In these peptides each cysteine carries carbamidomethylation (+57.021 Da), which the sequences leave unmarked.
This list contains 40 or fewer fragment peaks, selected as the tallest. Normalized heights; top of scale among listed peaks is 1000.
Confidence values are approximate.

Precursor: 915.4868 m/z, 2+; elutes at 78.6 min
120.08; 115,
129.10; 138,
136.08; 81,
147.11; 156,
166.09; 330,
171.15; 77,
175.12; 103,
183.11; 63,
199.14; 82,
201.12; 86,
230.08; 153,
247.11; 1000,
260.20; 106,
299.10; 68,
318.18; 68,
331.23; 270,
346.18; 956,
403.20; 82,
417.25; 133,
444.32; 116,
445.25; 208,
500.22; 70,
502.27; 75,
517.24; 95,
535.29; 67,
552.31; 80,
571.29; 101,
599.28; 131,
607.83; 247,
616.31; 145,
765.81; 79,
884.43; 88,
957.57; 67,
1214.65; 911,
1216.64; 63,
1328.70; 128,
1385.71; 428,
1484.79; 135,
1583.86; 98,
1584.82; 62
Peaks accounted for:
129.10  y1-H2O
147.11  y1
171.15  int. VV-CO
183.11  b2-CH4SO
199.14  int. VV
247.11  b2
260.20  y2
318.18  a3
331.23  y3
346.18  b3
403.20  int. M[Oxidation]VVG
417.25  a4
444.32  y4
445.25  b4
502.27  b5
552.31  b6-CH4SO
599.28  b6-NH3
607.83  y11^2+
616.31  b6
957.57  y9
1214.65  y11
1328.70  y12
1385.71  y13
1484.79  y14
1583.86  y15
Likeliest peptide: VM[Oxidation]VVGNPCNTNALIALK
Probability correct: 99%
Mods: oxidation on M2
Chemical formula: C78H136N22O24S2
Monoisotopic mass: 1828.9539 Da
Explained intensity: 79%
Taxon: Marchantia polymorpha
Order not shown by the fragments: V1-M2, P7-C8, N9-L13

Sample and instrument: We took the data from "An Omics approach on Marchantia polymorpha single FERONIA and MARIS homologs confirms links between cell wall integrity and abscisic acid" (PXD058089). The analysed material came from Marchantia polymorpha. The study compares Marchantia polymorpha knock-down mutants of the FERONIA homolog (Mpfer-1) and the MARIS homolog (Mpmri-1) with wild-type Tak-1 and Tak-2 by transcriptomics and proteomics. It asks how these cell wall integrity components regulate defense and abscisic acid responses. Recorded for this sample: run type: fraction series; material: thallus with rhizoids; pooled conditions: Tak-1, Tak-2, Mpfer-1, Mpmri-1; extract: strong cation exchange fractionation; fraction: SCX fraction 7. Peptides were produced with trypsin as the protease. Spectra were acquired by HCD fragmentation; the instrument was Q Exactive Plus.